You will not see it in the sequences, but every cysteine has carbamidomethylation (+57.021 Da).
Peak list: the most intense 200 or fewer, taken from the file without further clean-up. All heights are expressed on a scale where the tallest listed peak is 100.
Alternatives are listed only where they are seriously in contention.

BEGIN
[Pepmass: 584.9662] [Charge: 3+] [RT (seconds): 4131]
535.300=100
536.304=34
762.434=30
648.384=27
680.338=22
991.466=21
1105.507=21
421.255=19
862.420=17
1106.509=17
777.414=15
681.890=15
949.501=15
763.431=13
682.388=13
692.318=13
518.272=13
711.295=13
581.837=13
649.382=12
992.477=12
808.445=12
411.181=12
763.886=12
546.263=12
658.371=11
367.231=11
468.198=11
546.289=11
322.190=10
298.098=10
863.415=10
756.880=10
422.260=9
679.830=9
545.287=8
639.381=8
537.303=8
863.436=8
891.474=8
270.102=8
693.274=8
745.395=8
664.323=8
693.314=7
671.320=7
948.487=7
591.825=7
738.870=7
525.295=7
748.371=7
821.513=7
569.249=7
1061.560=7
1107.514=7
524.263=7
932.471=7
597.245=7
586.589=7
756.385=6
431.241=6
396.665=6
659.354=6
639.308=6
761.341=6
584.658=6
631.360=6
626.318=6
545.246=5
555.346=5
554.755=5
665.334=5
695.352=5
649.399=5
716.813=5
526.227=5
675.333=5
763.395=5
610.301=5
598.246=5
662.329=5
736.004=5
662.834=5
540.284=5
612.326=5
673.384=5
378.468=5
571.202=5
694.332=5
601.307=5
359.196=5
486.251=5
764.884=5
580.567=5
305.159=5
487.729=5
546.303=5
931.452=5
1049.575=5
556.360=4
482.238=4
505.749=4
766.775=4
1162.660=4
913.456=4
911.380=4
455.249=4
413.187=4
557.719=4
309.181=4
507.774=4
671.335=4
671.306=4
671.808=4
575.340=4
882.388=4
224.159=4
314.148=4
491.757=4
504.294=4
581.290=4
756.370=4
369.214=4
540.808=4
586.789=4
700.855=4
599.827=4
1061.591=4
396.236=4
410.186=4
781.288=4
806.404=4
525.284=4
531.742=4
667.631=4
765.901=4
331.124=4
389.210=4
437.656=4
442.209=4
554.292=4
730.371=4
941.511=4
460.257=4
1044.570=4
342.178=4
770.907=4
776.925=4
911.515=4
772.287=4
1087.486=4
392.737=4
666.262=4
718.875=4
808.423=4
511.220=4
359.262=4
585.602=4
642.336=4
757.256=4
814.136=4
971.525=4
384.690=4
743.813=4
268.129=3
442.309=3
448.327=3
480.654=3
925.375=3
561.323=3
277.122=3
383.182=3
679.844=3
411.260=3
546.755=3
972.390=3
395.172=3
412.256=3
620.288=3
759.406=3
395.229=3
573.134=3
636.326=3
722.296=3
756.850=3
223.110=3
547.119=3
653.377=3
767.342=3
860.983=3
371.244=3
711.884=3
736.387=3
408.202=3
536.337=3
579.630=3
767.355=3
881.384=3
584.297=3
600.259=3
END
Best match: (-18.01)-ELGLCHLGENINVFR (confidence 0.70)
Ions assigned:
322.190 → y2
421.255 → y3
535.300 → y4
648.384 → y5
762.434 → y6
891.474 → y7
948.487 → y8
1061.560 → y9
599.827 → y10++
679.830 → y11++
736.387 → y12++
395.229 → b4
692.318 → b6
862.420 → b8
991.466 → b9
1105.507 → b10
305.159 → y2-NH3
518.272 → y4-NH3
631.360 → y5-NH3
745.395 → y6-NH3
931.452 → y8-NH3
671.320 → y11-NH3++
756.385 → y13-NH3++
1087.486 → b10-H2O
367.231 → a4
664.323 → a6
342.178 → NIN internal
411.181 → LCH internal
524.263 → LCHL internal
422.260 → y3 iso1
536.304 → y4 iso1
537.303 → y4 iso2
649.382 → y5 iso1
756.880 → y13-NH3++ iso1
763.431 → y6 iso1
992.477 → b9 iso1
1106.509 → b10 iso1
1107.514 → b10 iso2

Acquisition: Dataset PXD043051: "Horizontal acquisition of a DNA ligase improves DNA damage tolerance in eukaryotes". Sample source (organism): Adineta vaga. The digestion used trypsin. The mass spectrometer was timsTOF Pro.